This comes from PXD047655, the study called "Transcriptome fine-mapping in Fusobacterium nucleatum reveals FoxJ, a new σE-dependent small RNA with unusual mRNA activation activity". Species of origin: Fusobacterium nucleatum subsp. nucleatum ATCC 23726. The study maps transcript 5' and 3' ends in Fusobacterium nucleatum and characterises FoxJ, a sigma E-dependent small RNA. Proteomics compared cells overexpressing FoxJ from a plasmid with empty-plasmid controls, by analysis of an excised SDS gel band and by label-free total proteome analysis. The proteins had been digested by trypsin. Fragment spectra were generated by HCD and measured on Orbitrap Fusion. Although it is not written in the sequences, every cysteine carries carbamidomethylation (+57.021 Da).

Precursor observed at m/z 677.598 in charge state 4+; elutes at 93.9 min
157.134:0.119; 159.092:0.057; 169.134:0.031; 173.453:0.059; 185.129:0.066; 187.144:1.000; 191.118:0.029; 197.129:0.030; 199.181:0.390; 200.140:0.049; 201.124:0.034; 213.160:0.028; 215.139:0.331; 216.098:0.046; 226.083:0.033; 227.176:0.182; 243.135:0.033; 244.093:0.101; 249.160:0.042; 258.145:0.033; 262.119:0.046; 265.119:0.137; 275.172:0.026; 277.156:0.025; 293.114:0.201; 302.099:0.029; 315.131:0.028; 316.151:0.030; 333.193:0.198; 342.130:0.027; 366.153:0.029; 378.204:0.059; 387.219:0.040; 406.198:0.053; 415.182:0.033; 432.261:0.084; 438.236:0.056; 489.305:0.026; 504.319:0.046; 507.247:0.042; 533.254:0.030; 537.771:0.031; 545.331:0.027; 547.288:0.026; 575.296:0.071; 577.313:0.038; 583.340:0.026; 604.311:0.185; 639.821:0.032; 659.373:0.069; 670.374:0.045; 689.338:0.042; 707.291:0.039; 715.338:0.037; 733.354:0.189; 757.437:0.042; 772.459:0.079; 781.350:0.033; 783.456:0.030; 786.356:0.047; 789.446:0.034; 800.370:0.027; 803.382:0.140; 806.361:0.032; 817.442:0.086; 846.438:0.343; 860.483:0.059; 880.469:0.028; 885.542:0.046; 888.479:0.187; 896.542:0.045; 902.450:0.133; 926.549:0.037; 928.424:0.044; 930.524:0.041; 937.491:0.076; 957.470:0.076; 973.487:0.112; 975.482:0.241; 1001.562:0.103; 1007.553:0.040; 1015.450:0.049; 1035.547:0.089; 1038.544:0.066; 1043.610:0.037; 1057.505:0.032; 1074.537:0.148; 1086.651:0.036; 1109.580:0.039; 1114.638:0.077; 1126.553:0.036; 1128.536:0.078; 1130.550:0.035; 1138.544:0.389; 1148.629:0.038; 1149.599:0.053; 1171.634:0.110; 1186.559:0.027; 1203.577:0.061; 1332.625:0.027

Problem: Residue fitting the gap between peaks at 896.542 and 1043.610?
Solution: Taking the difference yields 147.068, in agreement with phenylalanine (F), residue mass 147.068.

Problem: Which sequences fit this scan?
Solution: ILMVRPVSFAFNEETAVNNHYQK (99%)

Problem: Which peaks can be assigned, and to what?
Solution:
275.172 → y2
438.236 → y3
575.296 → y4
689.338 → y5
803.382 → y6
902.450 → y7
973.487 → y8
1074.537 → y9
537.771 → y9²⁺
1203.577 → y10
1332.625 → y11
227.176 → b2
896.542 → b8
1043.610 → b9
1114.638 → b10
258.145 → y2-NH3
786.356 → y6-NH3
1057.505 → y9-NH3
1186.559 → y10-NH3
199.181 → a2
1086.651 → a10
366.153 → int(NNH)
387.219 → int(MVR)
Likely interfering peptide: TLYELEGDVWK [z=2] - b2 215.139, y2 333.193, b3 378.204, y3 432.261, b4 507.247, y4 547.288, y5 604.311, y6 733.354, y7 846.438, y8 975.482, y9 1138.544